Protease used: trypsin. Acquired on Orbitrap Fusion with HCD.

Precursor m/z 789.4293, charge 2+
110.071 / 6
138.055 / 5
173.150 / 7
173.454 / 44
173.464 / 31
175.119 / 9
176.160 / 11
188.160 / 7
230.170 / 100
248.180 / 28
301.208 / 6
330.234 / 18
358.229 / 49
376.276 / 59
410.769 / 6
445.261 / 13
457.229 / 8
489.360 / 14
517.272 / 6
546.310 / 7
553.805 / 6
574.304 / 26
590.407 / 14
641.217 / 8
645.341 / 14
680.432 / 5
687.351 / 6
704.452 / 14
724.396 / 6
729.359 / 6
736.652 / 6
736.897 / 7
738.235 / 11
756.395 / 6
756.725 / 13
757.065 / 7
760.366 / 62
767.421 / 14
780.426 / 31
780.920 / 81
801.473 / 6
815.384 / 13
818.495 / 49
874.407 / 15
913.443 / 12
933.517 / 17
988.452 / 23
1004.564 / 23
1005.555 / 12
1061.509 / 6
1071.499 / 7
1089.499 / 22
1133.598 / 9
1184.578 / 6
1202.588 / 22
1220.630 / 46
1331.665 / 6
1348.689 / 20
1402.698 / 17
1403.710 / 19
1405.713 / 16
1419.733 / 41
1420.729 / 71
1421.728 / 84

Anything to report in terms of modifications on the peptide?
Yes. Modification list: a TMT 6/10/11-plex tag on the N-terminus and a TMT 6/10/11-plex tag on K10.

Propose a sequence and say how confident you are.
(tmt)-QSEADNNTLK(tmt)
Reliability: secure, 99%

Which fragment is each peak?
y1 at 376.28, y2 at 489.36, y3 at 590.41, y4 at 704.45, y5 at 818.50, y6 at 933.52, y7 at 1004.56, y8 at 1133.60, y9 at 1220.63, b1 at 358.23, b2 at 445.26, b3 at 574.30, b4 at 645.34, b5 at 760.37, b6 at 874.41, b7 at 988.45, b8 at 1089.50, b9 at 1202.59, y5-NH3 at 801.47, b8-H2O at 1071.50, b9-H2O at 1184.58, a1 at 330.23, a3 at 546.31, a8 at 1061.51, precursor-H2O++ at 780.43, precursor-NH3++ at 780.92, whole tag at 230.17

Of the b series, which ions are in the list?
b1, b2, b3, b4, b5, b6, b7, b8 and b9.

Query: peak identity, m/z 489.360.
The annotation at m/z 489.360 is y2, which stands for the last 2 residues (LK), charge 1+.